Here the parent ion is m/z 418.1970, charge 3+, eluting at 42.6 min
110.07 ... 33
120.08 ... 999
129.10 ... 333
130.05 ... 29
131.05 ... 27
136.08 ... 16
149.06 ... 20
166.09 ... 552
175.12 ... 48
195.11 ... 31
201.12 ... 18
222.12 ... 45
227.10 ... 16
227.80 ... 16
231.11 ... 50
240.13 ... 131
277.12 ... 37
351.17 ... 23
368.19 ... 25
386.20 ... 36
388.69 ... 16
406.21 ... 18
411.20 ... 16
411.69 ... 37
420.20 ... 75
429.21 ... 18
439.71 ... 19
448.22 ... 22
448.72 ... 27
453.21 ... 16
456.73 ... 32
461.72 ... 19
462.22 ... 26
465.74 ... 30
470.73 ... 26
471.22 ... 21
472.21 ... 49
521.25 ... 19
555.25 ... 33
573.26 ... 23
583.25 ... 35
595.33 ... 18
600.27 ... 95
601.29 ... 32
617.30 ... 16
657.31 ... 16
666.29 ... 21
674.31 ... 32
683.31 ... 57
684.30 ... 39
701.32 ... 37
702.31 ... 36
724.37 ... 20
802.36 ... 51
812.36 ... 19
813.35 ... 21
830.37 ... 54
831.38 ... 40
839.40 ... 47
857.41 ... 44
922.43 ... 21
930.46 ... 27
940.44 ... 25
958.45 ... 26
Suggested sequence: EKQAREDTEF
ID confidence: probable
Modifications: none
Chemical formula: C52H81N15O21
Monoisotopic mass: 1251.5731 Da
Bond coverage: 2 of 9
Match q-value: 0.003
Protein's organism: Mus musculus
Measured neutral mass: 1251.569 Da
Matched peaks: 166.09 [y_1 +F]; 857.41 [b_7]; 429.21 [b_7^2+]; 277.12 [y_2-18]; 240.13 [b_2-18]; 368.19 [b_3-18]; 595.33 [b_5-18]; 724.37 [b_6-18]; 839.40 [b_7-18]; 420.20 [b_7-18^2+]; 940.44 [b_8-18]; 470.73 [b_8-18^2+]; 472.21 [int. ARED]; 120.08 [immonium F]

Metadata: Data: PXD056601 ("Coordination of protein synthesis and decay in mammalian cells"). organism=Mus musculus. Proteins were cut into peptides with trypsin. Instrument: Orbitrap Exploris 480; fragmentation: HCD.